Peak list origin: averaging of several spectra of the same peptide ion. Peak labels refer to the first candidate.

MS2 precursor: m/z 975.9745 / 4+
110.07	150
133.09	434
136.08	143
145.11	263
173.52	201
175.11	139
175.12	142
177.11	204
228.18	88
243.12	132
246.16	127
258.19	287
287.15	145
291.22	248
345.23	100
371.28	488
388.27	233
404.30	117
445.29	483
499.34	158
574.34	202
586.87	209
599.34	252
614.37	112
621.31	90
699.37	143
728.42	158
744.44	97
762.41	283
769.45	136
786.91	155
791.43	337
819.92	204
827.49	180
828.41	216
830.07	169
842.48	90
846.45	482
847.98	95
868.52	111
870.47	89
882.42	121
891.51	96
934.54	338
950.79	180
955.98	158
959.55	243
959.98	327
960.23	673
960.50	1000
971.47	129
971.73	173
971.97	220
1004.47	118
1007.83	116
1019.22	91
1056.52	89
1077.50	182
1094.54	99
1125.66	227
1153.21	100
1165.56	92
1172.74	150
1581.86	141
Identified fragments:
y1 +K[iTRAQ4plex] 291.22
y2 +P 388.27
y3 +G 445.29
y4 +E 574.34
y6 +AV 744.44
y7 +F 891.51
y11++ 762.41
y12++ +D 819.92
y18+++ 830.07
b1 +[iTRAQ4plex]-T 246.16
b2 +V 345.23
b4 +M[Oxidation]E 621.31
b6 +NF 882.42
b21+++ 950.79
prec-CH4SO++++ 959.98
prec-H2O++++ 971.47
prec-NH3++++ 971.73
cleaved tag 145.11
prec-CH4SO++++ iso1 960.23
prec-NH3++++ iso1 971.97
Peptide call: [iTRAQ4plex]-TVM[Oxidation]ENFVAFVDK[iTRAQ4plex]C[Carbamidomethyl]C[Carbamidomethyl]AADDK[iTRAQ4plex]EAC[Carbamidomethyl]FAVEGPK[iTRAQ4plex] (99%)
Modifications: an iTRAQ 4-plex tag on the N-terminus, oxidation on M3, an iTRAQ 4-plex tag on K12, carbamidomethylation on C13, carbamidomethylation on C14, an iTRAQ 4-plex tag on K19, carbamidomethylation on C22 and an iTRAQ 4-plex tag on K29; Formula: C158[13C]12H266N40[15N]4O52S4; Intensity explained: 34%; Cleavages seen: 14 of 28

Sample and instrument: Sample species: Plasmodium falciparum. Fragmentation technique: HCD.